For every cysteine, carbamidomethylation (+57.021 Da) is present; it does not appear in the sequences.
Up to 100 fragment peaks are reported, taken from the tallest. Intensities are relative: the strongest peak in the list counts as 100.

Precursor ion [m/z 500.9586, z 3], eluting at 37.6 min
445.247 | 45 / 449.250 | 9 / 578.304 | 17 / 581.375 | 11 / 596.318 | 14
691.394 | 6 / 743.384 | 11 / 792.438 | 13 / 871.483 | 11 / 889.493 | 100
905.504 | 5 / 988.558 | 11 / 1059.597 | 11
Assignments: 578.304 is y4, 691.394 is y5, 792.438 is y6, 889.493 is y7, 445.247 is y7 2+, 988.558 is y8, 1059.597 is y9, 871.483 is y7-H2O, 449.250 is internal-PTLH, 596.318 is internal-PTLHF, 743.384 is internal-PTLHFF
Matches:
1) LNITAVPTLHFFK [99%]
PTMs: none; Molecular formula: C73H113N17O17; Precursor error: +2.6 ppm; Share of listed intensity explained: 94%; Cleavages seen: 6 of 12; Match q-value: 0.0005; Measured neutral mass: 1499.854 Da; Order taken from the database: L1-T4, H10-K13

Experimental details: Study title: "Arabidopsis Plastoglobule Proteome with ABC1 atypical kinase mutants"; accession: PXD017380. Organism: Arabidopsis thaliana. The sample: strain: Col-0; time: 2.5 weeks growth; medium: soil, 16 hour photoperiod. Digestion of the proteins employed trypsin. Instrument for these spectra: Q Exactive.